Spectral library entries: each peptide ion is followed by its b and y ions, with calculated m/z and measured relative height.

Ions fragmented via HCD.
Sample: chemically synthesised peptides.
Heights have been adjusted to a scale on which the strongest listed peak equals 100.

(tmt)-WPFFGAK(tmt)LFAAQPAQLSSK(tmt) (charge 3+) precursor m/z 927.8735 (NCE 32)
[
376.276: 20 "y1"
416.250: 92 "b1"
463.308: 25 "y2"
480.290: 6 "y7 2+"
513.302: 2 "b2"
550.340: 47 "y3"
646.881: 19 "b7 2+"
660.371: 7 "b3"
663.424: 29 "y4"
703.423: 19 "b8 2+"
776.958: 27 "b9 2+"
791.482: 17 "y5"
807.439: 8 "b4"
812.476: 31 "b10 2+"
847.995: 30 "b11 2+"
862.520: 13 "y6"
864.461: 4 "b5"
912.024: 51 "b12 2+"
924.061: 3 "y13 2+"
935.498: 5 "b6"
959.572: 100 "y7"
988.091: 7 "y15 2+"
996.069: 6 "b14 2+"
1060.098: 6 "b15 2+"
1061.625: 6 "y16 2+"
1087.631: 11 "y8"
1116.640: 2 "b16 2+"
1135.159: 3 "y17 2+"
1158.668: 14 "y9"
1160.156: 1 "b17 2+"
1183.685: 50 "y18 2+"
1229.705: 11 "y10"
1292.756: 4 "b7"
1376.774: 10 "y11"
1405.840: 2 "b8"
1489.858: 4 "y12"
1552.908: 3 "b9"
1623.945: 3 "b10"
1694.982: 4 "b11"
1823.041: 5 "b12"
]

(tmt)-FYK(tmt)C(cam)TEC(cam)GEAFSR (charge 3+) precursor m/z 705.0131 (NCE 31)
[
175.119: 41 "y1"
262.151: 7 "y2"
377.239: 24 "b1"
409.219: 4 "y3"
413.679: 2 "y7 2+"
449.284: 18 "b3 2+"
480.257: 44 "y4"
529.299: 19 "b4 2+"
540.302: 10 "b2"
579.823: 19 "b5 2+"
644.344: 60 "b6 2+"
666.321: 17 "y6"
724.359: 19 "b7 2+"
752.870: 17 "b8 2+"
787.369: 20 "y11 2+"
817.391: 100 "b9 2+"
826.351: 35 "y7"
852.910: 79 "b10 2+"
868.900: 47 "y12 2+"
926.444: 34 "b11 2+"
955.394: 16 "y8"
969.960: 46 "b12 2+"
1056.442: 14 "y9"
1216.472: 14 "y10"
]

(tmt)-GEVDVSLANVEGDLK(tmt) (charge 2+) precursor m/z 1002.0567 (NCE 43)
[
287.192: 14 "b1"
376.276: 33 "y1"
416.234: 50 "b2"
489.360: 43 "y2"
515.303: 14 "b3"
604.387: 4 "y3"
630.330: 100 "b4"
661.408: 10 "y4"
729.398: 18 "b5"
790.451: 5 "y5"
816.430: 24 "b6"
889.519: 3 "y6"
929.514: 7 "b7"
1000.551: 6 "b8"
1003.562: 2 "y7"
1074.599: 2 "y8"
1114.594: 4 "b9"
]

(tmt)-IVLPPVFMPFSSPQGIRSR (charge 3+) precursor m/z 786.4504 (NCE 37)
[
175.119: 7 "y1"
262.151: 4 "y2"
343.254: 35 "b1"
407.238: 7 "y7 2+"
442.323: 48 "b2"
450.754: 1 "y8 2+"
494.270: 2 "y9 2+"
555.407: 100 "b3"
616.331: 23 "y11 2+"
652.460: 5 "b4"
681.851: 5 "y12 2+"
755.385: 4 "y13 2+"
813.469: 6 "y7"
848.581: 29 "b6"
853.446: 4 "y15 2+"
900.501: 2 "y8"
901.972: 17 "y16 2+"
958.514: 5 "y17 2+"
987.533: 4 "y9"
995.649: 11 "b7"
1126.690: 2 "b8"
1231.654: 12 "y11"
]

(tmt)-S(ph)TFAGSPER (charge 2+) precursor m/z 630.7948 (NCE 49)
[
175.119: 100 "y1"
304.162: 3 "y2"
397.169: 7 "b1"
401.214: 18 "y3"
488.246: 5 "y4"
498.216: 2 "b2"
545.268: 11 "y5"
616.305: 11 "y6"
645.285: 5 "b3"
763.373: 9 "y7"
773.343: 1 "b5"
864.421: 3 "y8"
]

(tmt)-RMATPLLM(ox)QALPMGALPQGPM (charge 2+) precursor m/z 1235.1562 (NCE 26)
[
247.111: 6 "y2"
304.133: 6 "y3"
386.271: 3 "b1"
432.191: 1 "y4"
529.244: 100 "y5"
588.349: 3 "b3"
642.328: 10 "y6"
689.397: 10 "b4"
736.420: 3 "b11 2+"
770.387: 2 "y8"
850.467: 1 "b13 2+"
899.533: 3 "b6"
914.496: 6 "b15 2+"
971.038: 27 "b16 2+"
998.480: 29 "y10"
1012.617: 3 "b7"
1083.594: 14 "b18 2+"
1111.564: 4 "y11"
1112.104: 15 "b19 2+"
1159.653: 2 "b8"
1358.749: 3 "b10"
1471.833: 12 "b11"
1941.068: 3 "b16"
]

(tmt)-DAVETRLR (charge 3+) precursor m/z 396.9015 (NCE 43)
[
175.119: 60 "y1"
222.656: 6 "y3 2+"
273.180: 83 "y4 2+"
288.203: 32 "y2"
337.701: 3 "y5 2+"
345.197: 91 "b1"
416.234: 100 "b2"
422.754: 29 "y7 2+"
451.251: 3 "b6 2+"
515.303: 26 "b3"
545.352: 3 "y4"
644.345: 8 "b4"
674.394: 2 "y5"
]

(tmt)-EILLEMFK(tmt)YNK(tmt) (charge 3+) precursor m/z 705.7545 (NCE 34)
[
359.213: 67 "b1"
376.276: 33 "y1"
472.297: 67 "b2"
490.319: 33 "y2"
585.381: 33 "b3"
644.878: 100 "y6 2+"
653.382: 67 "y3"
709.399: 33 "y7 2+"
731.941: 67 "b8 2+"
765.941: 33 "y8 2+"
822.483: 67 "y9 2+"
827.508: 33 "b5"
879.025: 33 "y10 2+"
]

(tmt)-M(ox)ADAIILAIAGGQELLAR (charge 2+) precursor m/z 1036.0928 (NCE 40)
[
175.119: 76 "y1"
246.156: 12 "y2"
359.240: 15 "y3"
377.206: 24 "b1"
448.243: 5 "b2"
472.324: 54 "y4"
563.270: 34 "b3"
601.367: 10 "y5"
634.307: 34 "b4"
729.425: 5 "y6"
747.391: 37 "b5"
786.447: 12 "y7"
843.468: 39 "y8"
860.475: 27 "b6"
914.505: 63 "y9"
973.559: 12 "b7"
1044.596: 15 "b8"
1098.627: 83 "y11"
1157.680: 2 "b9"
1211.711: 98 "y12"
1324.795: 93 "y13"
1437.879: 37 "y14"
1508.916: 100 "y15"
1623.943: 24 "y16"
1694.980: 37 "y17"
]

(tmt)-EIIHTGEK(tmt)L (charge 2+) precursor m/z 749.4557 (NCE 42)
[
359.213: 100 "b1"
472.297: 76 "b2"
489.360: 21 "y2"
585.381: 45 "b3"
618.402: 5 "y3"
675.424: 26 "y4"
683.908: 4 "b8 2+"
722.440: 23 "b4"
776.472: 31 "y5"
823.488: 5 "b5"
880.509: 5 "b6"
913.530: 24 "y6"
1009.552: 5 "b7"
1026.615: 10 "y7"
]

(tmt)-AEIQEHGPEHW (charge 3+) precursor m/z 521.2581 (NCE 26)
[
205.097: 21 "y1"
342.156: 12 "y2"
381.670: 15 "y6 2+"
430.250: 15 "b2"
446.191: 2 "y7 2+"
469.251: 27 "b6 2+"
497.761: 17 "b7 2+"
510.220: 1 "y8 2+"
543.334: 19 "b3"
546.288: 3 "b8 2+"
566.762: 3 "y9 2+"
568.251: 8 "y4"
610.809: 90 "b9 2+"
625.273: 37 "y5"
671.393: 18 "b4"
679.339: 100 "b10 2+"
762.332: 15 "y6"
800.435: 37 "b5"
891.374: 6 "y7"
937.494: 5 "b6"
994.516: 3 "b7"
1220.611: 2 "b9"
]